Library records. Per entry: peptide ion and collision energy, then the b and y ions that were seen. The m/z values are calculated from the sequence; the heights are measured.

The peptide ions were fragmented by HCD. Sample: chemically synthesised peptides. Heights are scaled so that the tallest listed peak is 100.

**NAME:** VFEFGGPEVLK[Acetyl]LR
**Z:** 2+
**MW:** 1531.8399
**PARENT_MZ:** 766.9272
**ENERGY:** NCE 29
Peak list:
- 175.119 <6%> = y1
- 247.144 <54%> = b2
- 288.203 <10%> = y2
- 376.187 <36%> = b3
- 448.782 <15%> = y7^2
- 458.309 <15%> = y3
- 477.293 <5%> = y8^2
- 505.803 <3%> = y9^2
- 523.255 <4%> = b4
- 571.393 <29%> = y4
- 579.338 <14%> = y10^2
- 580.277 <2%> = b5
- 637.298 <3%> = b6
- 643.859 <3%> = y11^2
- 670.461 <12%> = y5
- 717.393 <3%> = y12^2
- 799.504 <4%> = y6
- 863.393 <2%> = b8
- 896.556 <53%> = y7
- 953.578 <48%> = y8
- 962.462 <2%> = b9
- 1010.599 <100%> = y9
- 1157.668 <63%> = y10
- 1286.710 <37%> = y11
- 1433.779 <2%> = y12

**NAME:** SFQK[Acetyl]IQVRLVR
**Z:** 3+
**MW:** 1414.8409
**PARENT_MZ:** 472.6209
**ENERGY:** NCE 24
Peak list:
- 175.119 <1%> = y1
- 235.108 <8%> = b2
- 321.724 <1%> = y5^2
- 363.166 <1%> = b3
- 385.753 <5%> = y6^2
- 442.295 <14%> = y7^2
- 527.348 <32%> = y8^2
- 533.272 <2%> = b4
- 591.378 <100%> = y9^2
- 664.912 <2%> = y10^2

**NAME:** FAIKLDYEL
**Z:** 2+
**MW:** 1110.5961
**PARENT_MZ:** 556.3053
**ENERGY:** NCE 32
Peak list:
- 132.102 <100%> = y1
- 219.113 <49%> = b2
- 332.197 <10%> = b3
- 573.376 <7%> = b5
- 688.403 <25%> = b6
- 780.414 <15%> = y6
- 851.466 <34%> = b7
- 893.498 <22%> = y7
- 964.535 <15%> = y8
- 980.509 <18%> = b8